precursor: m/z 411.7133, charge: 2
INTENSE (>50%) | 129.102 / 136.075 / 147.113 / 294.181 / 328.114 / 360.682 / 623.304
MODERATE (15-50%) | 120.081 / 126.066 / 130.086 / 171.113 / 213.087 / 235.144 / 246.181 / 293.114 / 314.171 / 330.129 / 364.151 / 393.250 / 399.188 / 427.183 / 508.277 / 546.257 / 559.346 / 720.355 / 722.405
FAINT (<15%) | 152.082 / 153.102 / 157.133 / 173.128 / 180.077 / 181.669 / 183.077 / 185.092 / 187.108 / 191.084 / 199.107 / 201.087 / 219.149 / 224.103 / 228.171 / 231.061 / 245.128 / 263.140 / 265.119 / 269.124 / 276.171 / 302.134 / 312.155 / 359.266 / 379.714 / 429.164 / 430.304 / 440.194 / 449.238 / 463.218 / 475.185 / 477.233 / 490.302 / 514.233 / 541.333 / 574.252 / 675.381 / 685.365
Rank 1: M[+15.9949]ANPFVK (firm)
PTMs: oxidation on M1 | Molecular formula: C37H59N9O10S | Bonds covered: 5 of 6 | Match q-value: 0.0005 | Protein match: PspA protein (pspA, P9WHP5) | Residues whose order the peaks leave open: A2-N3
Annotated peaks: 120.081 = imm(F), 129.102 = y1-H2O, 130.086 = y1-NH3, 147.113 = y1, 191.084 = a2, 228.171 = y2-H2O, 246.181 = y2, 269.124 = b3-CH4SO, 379.714 = precursor-CH4SO 2+, 393.250 = y3, 490.302 = y4, 675.381 = y6
Looks chimeric with: TPDDVFK/2 at m/z 411.21, with 199.107 = b2, 294.181 = y2, 429.164 = b4, 508.277 = y4, 623.304 = y5, 720.355 = y6

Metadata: The sample under study is from Mycobacterium tuberculosis H37Rv. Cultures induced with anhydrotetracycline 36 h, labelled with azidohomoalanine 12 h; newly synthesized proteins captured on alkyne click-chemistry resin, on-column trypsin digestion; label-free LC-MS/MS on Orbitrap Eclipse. Protein digestion was performed with trypsin. Instrument: Orbitrap Eclipse.